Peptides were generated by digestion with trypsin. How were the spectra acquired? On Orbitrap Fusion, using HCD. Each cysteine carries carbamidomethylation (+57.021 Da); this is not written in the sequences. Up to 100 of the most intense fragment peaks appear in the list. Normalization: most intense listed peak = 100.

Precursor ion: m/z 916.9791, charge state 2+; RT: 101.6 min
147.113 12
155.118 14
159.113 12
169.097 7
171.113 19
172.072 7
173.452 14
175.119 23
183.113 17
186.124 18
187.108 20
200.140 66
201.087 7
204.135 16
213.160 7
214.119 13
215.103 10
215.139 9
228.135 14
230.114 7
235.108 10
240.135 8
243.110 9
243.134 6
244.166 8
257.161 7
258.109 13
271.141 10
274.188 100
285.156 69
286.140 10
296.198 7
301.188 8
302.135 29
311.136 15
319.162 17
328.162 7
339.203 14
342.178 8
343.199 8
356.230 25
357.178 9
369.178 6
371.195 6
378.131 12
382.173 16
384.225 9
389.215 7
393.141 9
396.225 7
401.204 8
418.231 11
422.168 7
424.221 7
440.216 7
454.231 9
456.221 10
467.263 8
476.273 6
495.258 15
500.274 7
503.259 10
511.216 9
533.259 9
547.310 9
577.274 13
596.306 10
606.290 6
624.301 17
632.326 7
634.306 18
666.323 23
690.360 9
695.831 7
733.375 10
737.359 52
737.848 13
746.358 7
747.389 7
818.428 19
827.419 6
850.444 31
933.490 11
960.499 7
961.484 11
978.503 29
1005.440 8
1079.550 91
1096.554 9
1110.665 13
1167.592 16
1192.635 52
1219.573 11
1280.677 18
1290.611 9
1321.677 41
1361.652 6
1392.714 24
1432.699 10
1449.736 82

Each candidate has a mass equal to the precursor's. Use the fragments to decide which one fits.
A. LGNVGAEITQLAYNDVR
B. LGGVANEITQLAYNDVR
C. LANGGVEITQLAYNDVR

The answer is A.

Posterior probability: 0.99
Identified fragments:
b(2): 171.113
int(GN): 172.072
y(1): 175.119
int(NV-CO): 186.124
int(DV-CO): 187.108
int(AE): 201.087
int(NV): 214.119
int(DV): 215.103
int(IT): 215.139
int(VGA): 228.135
int(TQ): 230.114
int(AY): 235.108
int(EI): 243.134
a(3): 257.161
int(GAE): 258.109
int(GNV): 271.141
y(2): 274.188
b(3): 285.156
int(GNVG): 328.162
int(NVGA): 342.178
int(ITQ): 343.199
a(4): 356.230
int(VGAE): 357.178
int(GAEI): 371.195
b(4): 384.225
y(3): 389.215
int(YND): 393.141
b(5)-NH3: 424.221
b(6)-NH3: 495.258
y(4): 503.259
b(7)-NH3: 624.301
y(5): 666.323
y(6): 737.359
y(7): 850.444
y(8)-H2O: 960.499
y(8)-NH3: 961.484
y(8): 978.503
y(9): 1079.550
y(10): 1192.635
y(11): 1321.677
y(12): 1392.714
y(13)-NH3: 1432.699
y(13): 1449.736